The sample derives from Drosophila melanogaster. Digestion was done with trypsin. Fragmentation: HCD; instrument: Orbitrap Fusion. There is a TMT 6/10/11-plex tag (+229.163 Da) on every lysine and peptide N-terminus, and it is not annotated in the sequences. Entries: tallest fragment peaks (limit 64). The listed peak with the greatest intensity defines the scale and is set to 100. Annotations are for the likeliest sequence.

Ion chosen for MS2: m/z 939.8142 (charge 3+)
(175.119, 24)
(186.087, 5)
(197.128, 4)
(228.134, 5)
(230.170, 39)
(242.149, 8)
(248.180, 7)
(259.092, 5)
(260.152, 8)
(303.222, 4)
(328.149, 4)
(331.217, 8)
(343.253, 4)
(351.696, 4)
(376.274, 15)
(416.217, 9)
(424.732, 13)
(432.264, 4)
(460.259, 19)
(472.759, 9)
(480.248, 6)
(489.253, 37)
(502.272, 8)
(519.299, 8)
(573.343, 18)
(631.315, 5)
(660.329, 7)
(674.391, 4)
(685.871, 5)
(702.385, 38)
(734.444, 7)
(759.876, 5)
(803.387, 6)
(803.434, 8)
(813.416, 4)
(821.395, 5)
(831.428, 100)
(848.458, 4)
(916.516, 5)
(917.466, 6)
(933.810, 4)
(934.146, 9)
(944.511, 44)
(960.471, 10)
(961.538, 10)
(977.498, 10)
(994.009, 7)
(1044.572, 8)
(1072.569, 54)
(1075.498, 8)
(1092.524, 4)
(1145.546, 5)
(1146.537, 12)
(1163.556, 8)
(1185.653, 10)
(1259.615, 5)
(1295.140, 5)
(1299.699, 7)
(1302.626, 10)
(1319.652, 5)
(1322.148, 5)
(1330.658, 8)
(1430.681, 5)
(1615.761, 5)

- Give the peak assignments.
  {"175.119": "y(1)", "186.087": "NA internal", "228.134": "IN internal", "230.170": "tag ion", "242.149": "LQ internal", "259.092": "EE internal", "260.152": "y(4)(2+)", "303.222": "a(1)", "331.217": "b(1)", "416.217": "y(7)-NH3(2+)", "424.732": "y(7)(2+)", "432.264": "y(3)", "460.259": "b(2)", "480.248": "y(8)-H2O(2+)", "489.253": "y(8)(2+)", "502.272": "y(4)-NH3", "519.299": "y(4)", "573.343": "b(3)", "631.315": "y(5)-NH3", "660.329": "y(12)(2+)", "674.391": "a(4)", "702.385": "b(4)", "759.876": "y(14)(2+)", "803.434": "a(5)", "813.416": "b(5)-H2O", "831.428": "b(5)", "848.458": "y(7)", "916.516": "a(6)", "933.810": "precursor-H2O(3+)", "934.146": "precursor-NH3(3+)", "944.511": "b(6)", "960.471": "y(8)-NH3", "977.498": "y(8)", "994.009": "y(18)(2+)", "1044.572": "a(7)", "1072.569": "b(7)", "1075.498": "y(9)-NH3", "1092.524": "y(9)", "1145.546": "y(10)-H2O", "1146.537": "y(10)-NH3", "1163.556": "y(10)", "1185.653": "b(8)", "1299.699": "b(9)", "1302.626": "y(12)-NH3", "1319.652": "y(12)", "1430.681": "y(13)-NH3", "1615.761": "y(15)-NH3"}

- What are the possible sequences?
  1. TELEELQINAQGVADESLESTRR 99%